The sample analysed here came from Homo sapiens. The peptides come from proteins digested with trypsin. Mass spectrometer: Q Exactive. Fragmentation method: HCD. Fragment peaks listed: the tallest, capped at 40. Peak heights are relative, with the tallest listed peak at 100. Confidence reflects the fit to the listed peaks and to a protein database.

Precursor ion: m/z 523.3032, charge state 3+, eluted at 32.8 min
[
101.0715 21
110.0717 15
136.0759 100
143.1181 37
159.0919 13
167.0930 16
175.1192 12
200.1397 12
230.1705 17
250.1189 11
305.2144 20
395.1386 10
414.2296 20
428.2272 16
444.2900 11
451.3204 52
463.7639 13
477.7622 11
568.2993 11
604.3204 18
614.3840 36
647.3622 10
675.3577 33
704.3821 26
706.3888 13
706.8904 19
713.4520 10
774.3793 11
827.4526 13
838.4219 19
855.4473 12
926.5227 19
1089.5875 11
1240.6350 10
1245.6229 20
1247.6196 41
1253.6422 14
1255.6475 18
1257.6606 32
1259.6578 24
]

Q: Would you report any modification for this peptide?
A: Yes - a TMTpro tag on the N-terminus, carbamidomethylation on C2 and a TMTpro tag on K7.

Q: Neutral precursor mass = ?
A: First m/z − 1.00728, then × 3: 1566.888 Da.

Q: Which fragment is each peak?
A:
| m/z | ion |
|---|---|
| 451.32 | y1 +K[+304.2071] |
| 614.38 | y2 +Y |
| 713.45 | y3 +V |
| 855.45 | b4 |
| 428.23 | b4++ |
| 477.76 | b5++ +V |
| 604.32 | b2-NH3 |
| 675.36 | b3-NH3 |
| 838.42 | b4-NH3 |
| 827.45 | a4 |
| 395.14 | internal-C[+57.0215]AY |
| 136.08 | immonium Y |
| 305.21 | cleaved tag |

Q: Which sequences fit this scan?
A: [+304.2071]-RC[+57.0215]AYVYK[+304.2071]
P(correct): 0.95

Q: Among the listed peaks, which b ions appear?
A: b4 and b5.

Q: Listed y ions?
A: y1, y2 and y3.